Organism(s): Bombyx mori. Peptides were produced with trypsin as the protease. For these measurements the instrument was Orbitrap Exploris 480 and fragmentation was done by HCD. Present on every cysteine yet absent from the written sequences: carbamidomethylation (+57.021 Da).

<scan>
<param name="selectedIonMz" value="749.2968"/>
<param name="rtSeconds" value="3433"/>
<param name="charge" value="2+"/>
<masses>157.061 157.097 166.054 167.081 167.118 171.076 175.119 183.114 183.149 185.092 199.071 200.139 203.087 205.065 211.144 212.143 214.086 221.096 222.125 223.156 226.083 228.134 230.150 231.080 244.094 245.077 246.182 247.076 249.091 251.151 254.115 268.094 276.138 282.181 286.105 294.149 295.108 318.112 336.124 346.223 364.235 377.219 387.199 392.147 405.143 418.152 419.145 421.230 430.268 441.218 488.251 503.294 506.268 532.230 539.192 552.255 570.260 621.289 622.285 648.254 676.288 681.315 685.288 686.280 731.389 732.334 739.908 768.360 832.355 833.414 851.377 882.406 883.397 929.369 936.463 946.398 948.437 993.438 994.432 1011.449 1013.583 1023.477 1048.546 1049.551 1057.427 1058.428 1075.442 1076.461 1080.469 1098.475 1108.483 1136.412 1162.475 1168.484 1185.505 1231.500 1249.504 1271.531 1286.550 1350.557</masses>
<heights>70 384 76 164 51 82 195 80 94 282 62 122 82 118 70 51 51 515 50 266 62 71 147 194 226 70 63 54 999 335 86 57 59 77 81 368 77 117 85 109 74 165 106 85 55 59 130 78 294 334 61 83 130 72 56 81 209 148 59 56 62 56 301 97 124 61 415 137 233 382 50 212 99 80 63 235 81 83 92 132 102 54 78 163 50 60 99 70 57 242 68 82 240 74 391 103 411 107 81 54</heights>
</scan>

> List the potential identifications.
M[+15.9949]TSSENFDEFM[+15.9949]K [99%]

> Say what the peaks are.
249.091	b2
221.096	a2
1249.504	y10
1185.505	y10-CH4SO
294.149	y2
441.218	y3
685.288	y5
185.092	b2-CH4SO
1098.475	y9-CH4SO
1162.475	y9
946.398	y7
832.355	y6
882.406	y7-CH4SO
570.260	y4
231.080	b2-H2O
377.219	y3-CH4SO
621.289	y5-CH4SO
230.150	y2-CH4SO
768.360	y6-CH4SO
1011.449	y8-CH4SO
318.112	b3-H2O
1231.500	y10-H2O
1075.442	y8
336.124	b3
392.147	internal-FDE
552.255	y4-H2O
1286.550	y11-CH4SO
929.369	y7-NH3
1058.428	y8-H2O 13C
276.138	y2-H2O
405.143	b4-H2O
1350.557	y11
1057.427	y8-H2O

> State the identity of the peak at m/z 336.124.
The signal at m/z 336.124 is annotated b3: the first 3 residues (MTS), charge 1+.

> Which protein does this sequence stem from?
Fatty acid-binding protein, muscle (BmFABP1, Q2QEH2), residues 10 to 21.

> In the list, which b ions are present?
b2 and b3.